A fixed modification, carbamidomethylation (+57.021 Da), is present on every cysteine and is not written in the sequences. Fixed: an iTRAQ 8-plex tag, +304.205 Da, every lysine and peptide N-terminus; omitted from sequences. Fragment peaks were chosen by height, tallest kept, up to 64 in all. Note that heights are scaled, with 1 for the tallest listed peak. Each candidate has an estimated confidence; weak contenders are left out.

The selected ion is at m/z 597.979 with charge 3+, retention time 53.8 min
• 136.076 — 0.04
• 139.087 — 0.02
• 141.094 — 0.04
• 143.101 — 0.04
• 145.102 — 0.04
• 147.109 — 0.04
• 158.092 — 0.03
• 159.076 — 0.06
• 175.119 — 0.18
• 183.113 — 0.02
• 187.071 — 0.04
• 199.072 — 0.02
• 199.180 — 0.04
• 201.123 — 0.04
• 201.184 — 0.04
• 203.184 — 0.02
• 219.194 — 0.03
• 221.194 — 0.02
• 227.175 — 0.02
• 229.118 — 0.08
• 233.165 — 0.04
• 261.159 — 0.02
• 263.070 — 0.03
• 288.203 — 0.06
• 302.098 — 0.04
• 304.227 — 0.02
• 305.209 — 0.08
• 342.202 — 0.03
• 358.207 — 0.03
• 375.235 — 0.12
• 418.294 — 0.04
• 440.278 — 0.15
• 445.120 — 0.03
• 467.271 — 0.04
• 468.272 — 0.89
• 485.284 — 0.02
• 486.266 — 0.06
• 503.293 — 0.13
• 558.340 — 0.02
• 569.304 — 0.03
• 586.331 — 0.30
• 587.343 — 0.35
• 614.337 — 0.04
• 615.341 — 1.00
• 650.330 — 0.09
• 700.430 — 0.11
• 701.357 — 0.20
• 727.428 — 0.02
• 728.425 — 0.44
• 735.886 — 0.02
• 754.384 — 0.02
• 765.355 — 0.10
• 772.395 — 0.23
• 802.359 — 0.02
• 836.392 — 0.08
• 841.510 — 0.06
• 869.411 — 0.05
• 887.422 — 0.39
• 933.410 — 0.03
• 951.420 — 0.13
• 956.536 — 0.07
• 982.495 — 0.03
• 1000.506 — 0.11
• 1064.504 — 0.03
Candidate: YFLLDADM(ox)QSLR
Match probability: 99%
Modifications: oxidation on M8; Elemental formula: C73[13C]7H126N19[15N]O24S; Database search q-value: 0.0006; From protein: Phosphoinositide phospholipase C (Plcl2, F1M324); Protein positions: 163-174; Measured neutral mass: 1790.915 Da
Assignments: y(1) at 175.119, y(2) at 288.203, y(3) at 375.235, y(4) at 503.293, y(5) at 650.330, y(6) at 765.355, y(7) at 836.392, y(8) at 951.420, y(9) at 1064.504, b(1) at 468.272, b(2) at 615.341, b(3) at 728.425, b(4) at 841.510, b(5) at 956.536, y(1)-NH3 at 158.092, y(3)-NH3 at 358.207, y(4)-H2O at 485.284, y(4)-NH3 at 486.266, y(5)-CH4SO at 586.331, y(6)-CH4SO at 701.357, y(7)-CH4SO at 772.395, y(8)-CH4SO at 887.422, y(8)-H2O at 933.410, y(9)-CH4SO at 1000.506, a(1) at 440.278, a(2) at 587.343, a(3) at 700.430, int(DA-CO) at 159.076, int(SL-H2O) at 183.113, int(DA) at 187.071, int(LL-CO) at 199.180, int(SL) at 201.123, int(LL) at 227.175, int(LD) at 229.118, int(FL-CO) at 233.165, int(FL) at 261.159, int(DM(ox)) at 263.070, int(DAD) at 302.098, int(LLD) at 342.202, immonium Y at 136.076, intact tag at 305.209

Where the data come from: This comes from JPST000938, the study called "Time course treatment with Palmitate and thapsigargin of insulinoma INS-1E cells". Source species: Rattus rattus. Sample conditions: material: INS-1E insulinoma cells; strain: INS-1E. The enzyme used for digestion was trypsin. Fragmentation: HCD; instrument: LTQ Orbitrap Velos.